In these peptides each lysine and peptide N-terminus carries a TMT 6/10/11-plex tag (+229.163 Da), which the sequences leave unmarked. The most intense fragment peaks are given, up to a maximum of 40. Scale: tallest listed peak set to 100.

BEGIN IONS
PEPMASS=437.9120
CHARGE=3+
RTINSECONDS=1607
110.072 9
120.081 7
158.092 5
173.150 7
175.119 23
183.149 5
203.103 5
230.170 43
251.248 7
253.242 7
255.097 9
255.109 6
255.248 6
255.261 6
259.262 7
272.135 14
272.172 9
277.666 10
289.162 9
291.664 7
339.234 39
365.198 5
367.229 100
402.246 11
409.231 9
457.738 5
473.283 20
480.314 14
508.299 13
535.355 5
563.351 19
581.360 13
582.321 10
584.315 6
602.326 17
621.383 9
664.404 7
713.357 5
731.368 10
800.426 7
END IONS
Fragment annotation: [(175.119, "y1"), (289.162, "y2"), (402.246, "y3"), (473.283, "y4"), (602.326, "y5"), (731.368, "y6"), (367.229, "b1"), (480.314, "b2"), (581.360, "b3"), (158.092, "y1-NH3"), (272.135, "y2-NH3"), (584.315, "y5-H2O"), (713.357, "y6-H2O"), (563.351, "b3-H2O"), (339.234, "a1"), (110.072, "imm. H"), (230.170, "intact tag")]
Candidates:
1. HLTEEALNR, probability 99%
Error: -0.3 ppm
Matched intensity: 68%
Taxon: Pisum sativum
Neutral mass: 1310.714 Da

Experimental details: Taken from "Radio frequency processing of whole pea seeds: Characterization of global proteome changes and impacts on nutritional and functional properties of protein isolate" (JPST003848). Material from Lathyrus oleraceus subsp. oleraceus was analysed. Sample details: material: seed protein isolate. enzyme=trypsin. MS instrument: Q Exactive.